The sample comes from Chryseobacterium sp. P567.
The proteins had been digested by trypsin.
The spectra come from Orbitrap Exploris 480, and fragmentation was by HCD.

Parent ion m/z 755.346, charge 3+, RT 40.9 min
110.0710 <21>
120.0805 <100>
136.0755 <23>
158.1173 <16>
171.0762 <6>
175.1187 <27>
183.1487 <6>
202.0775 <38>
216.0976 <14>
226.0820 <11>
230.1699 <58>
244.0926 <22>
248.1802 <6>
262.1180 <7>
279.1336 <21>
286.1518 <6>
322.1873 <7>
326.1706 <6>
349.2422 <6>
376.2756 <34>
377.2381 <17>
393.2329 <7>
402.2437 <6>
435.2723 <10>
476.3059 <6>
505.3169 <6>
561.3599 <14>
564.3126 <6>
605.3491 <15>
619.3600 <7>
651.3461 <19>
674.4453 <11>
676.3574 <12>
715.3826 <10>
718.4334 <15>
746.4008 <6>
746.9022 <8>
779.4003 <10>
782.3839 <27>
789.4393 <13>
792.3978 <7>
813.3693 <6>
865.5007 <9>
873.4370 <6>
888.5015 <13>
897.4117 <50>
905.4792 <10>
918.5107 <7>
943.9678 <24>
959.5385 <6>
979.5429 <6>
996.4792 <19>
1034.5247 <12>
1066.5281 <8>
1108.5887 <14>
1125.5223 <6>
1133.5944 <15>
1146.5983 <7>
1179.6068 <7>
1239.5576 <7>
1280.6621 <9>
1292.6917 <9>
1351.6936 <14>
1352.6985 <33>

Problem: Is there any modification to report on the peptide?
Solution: Yes, namely oxidation on M5.

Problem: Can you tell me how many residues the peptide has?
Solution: Number of residues: 19.

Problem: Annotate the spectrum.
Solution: y1 = 175.1187; y2 = 322.1873; y3 = 435.2723; y4 = 564.3126; y5 = 651.3461; y6 = 782.3839; y7 = 897.4117; y8 = 996.4792; y9 = 1125.5223; y10 = 1239.5576; b2 = 244.0926; b2-H2O = 226.0820; a2 = 216.0976; imm. F = 120.0805

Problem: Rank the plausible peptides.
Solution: NETAM[+15.9949]LTTFNEVDMSEIFR (prob. 99%)

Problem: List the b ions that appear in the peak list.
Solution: b2.

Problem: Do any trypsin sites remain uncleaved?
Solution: Zero missed sites.